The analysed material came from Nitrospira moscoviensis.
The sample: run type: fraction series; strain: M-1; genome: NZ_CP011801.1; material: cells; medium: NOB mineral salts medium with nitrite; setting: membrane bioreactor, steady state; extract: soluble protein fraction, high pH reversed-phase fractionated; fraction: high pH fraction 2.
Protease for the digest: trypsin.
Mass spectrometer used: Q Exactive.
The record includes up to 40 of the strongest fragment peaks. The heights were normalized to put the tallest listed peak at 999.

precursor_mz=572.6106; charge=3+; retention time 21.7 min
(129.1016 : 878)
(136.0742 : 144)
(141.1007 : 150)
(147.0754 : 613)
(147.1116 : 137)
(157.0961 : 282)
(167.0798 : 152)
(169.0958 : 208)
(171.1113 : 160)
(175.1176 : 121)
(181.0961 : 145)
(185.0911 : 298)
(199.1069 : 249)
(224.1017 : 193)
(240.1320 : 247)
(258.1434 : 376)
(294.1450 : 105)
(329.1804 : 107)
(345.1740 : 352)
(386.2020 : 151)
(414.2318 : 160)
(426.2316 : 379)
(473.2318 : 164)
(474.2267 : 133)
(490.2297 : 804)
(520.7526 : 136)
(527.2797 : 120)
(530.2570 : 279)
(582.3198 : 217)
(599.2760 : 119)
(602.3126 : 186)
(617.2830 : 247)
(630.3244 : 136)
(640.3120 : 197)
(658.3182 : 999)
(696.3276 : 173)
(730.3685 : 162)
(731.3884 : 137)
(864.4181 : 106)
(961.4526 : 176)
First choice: KETMPAPSGSGAKEPTAG, near certain, 99%
Modifications: none; Chemical formula: C71H118N20O27S; Theoretical neutral mass: 1714.8196 Da; Precursor error: -5.6 ppm; Share of listed intensity explained: 67%; Bonds covered: 9 of 17; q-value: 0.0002; Protein match: Polyribonucleotide nucleotidyltransferase (pnp, A0A0K2GJQ2); Protein's organism: Nitrospira moscoviensis
Explained peaks: internal-PA-CO (141.1007), y2 (147.0754), internal-PS-CO (157.0961), internal-PS-H2O (167.0798), internal-PA (169.0958), internal-PT-CO (171.1113), internal-PT-H2O (181.0961), internal-PS (185.0911), internal-PT (199.1069), b2-H2O (240.1320), b2 (258.1434), b5²⁺ (294.1450), internal-AKE (329.1804), y4 (345.1740), internal-GAKE (386.2020), internal-AKEP (426.2316), b4 (490.2297), y12-H2O²⁺ (520.7526), y6 (602.3126), a6 (630.3244), b6-H2O (640.3120), b6 (658.3182), y8 (730.3685), y11 (961.4526)